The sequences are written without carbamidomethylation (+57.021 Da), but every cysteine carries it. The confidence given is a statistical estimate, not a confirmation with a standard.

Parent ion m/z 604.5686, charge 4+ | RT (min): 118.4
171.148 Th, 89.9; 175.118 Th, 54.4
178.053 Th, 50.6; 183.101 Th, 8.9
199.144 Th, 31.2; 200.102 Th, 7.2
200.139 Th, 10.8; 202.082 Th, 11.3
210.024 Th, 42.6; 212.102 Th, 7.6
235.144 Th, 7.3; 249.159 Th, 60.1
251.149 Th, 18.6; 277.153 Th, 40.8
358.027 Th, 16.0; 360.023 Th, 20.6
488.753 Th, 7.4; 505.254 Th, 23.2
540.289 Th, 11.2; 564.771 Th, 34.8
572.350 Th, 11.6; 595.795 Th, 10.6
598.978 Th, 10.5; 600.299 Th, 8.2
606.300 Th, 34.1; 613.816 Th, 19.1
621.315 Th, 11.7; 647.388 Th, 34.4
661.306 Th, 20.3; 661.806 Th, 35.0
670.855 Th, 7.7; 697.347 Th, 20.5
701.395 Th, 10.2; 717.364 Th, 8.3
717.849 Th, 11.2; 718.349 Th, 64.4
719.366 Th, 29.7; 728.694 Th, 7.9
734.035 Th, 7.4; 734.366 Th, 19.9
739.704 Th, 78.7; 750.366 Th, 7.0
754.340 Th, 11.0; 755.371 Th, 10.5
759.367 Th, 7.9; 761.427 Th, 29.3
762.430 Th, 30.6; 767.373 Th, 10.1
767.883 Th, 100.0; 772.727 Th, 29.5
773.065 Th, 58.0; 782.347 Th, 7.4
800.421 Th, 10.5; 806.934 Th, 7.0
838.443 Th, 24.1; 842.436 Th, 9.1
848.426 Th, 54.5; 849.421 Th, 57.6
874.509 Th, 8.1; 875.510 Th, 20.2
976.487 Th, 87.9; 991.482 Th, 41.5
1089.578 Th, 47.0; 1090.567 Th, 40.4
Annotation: 171.148: a2+, 976.487: y8+, 739.704: y18+++, 773.065: y19+++ 13C, 848.426: y7+, 175.118: y1+, 1089.578: y9+, 606.300: y5+, 199.144: b2+, 772.727: y19+++, 505.254: y4+, 613.816: y10++
Sequence: VVQEDRFTTIHIQELTCVAR
P(correct): 90%
Close rivals: n/a
Formula: C104H171N31O33S
Theoretical neutral mass: 2414.2376 Da
Precursor error: +3.2 ppm
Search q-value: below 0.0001
Order taken from the database: Q3-I10, E14-L15, C17-A19

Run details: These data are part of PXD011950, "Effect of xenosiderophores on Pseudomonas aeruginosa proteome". Sample origin: Pseudomonas aeruginosa PAO1. Conditions of this sample: strain: PAO1; material: cell lysate; medium: iron-starvation medium. Digestion enzyme: trypsin. Mass spectrometer: Q Exactive.